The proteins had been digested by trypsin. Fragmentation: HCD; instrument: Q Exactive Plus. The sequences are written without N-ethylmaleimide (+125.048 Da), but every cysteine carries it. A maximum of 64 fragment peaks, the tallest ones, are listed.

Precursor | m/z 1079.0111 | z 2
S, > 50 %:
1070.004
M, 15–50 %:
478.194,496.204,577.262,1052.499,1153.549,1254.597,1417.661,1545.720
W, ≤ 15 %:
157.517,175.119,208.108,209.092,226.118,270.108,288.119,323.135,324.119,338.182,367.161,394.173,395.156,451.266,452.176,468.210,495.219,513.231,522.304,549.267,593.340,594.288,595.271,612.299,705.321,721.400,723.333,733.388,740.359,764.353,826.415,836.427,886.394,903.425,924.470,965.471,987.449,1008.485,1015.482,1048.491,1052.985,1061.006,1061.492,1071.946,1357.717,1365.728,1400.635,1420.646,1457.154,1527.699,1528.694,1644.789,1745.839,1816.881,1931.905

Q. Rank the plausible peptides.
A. QPDATVQYTTSEDQAALYR
Confidence: confident, 99%

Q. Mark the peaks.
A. 175.119 -> y1, 338.182 -> y2, 451.266 -> y3, 522.304 -> y4, 593.340 -> y5, 721.400 -> y6, 836.427 -> y7, 965.471 -> y8, 1052.499 -> y9, 1153.549 -> y10, 1254.597 -> y11, 1417.661 -> y12, 1545.720 -> y13, 1644.789 -> y14, 1745.839 -> y15, 1816.881 -> y16, 1931.905 -> y17, 226.118 -> b2, 513.231 -> b5, 612.299 -> b6, 740.359 -> b7, 903.425 -> b8, 1400.635 -> y12-NH3, 1527.699 -> y13-H2O, 1528.694 -> y13-NH3, 764.353 -> y13-H2O²⁺, 208.108 -> b2-H2O, 209.092 -> b2-NH3, 323.135 -> b3-H2O, 324.119 -> b3-NH3, 394.173 -> b4-H2O, 395.156 -> b4-NH3, 495.219 -> b5-H2O, 496.204 -> b5-NH3, 594.288 -> b6-H2O, 595.271 -> b6-NH3, 723.333 -> b7-NH3, 886.394 -> b8-NH3, 987.449 -> b9-NH3, 1070.004 -> parent-H2O²⁺, 270.108 -> internal-DAT-H2O, 288.119 -> internal-DAT

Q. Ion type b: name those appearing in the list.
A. b2, b5, b6, b7 and b8.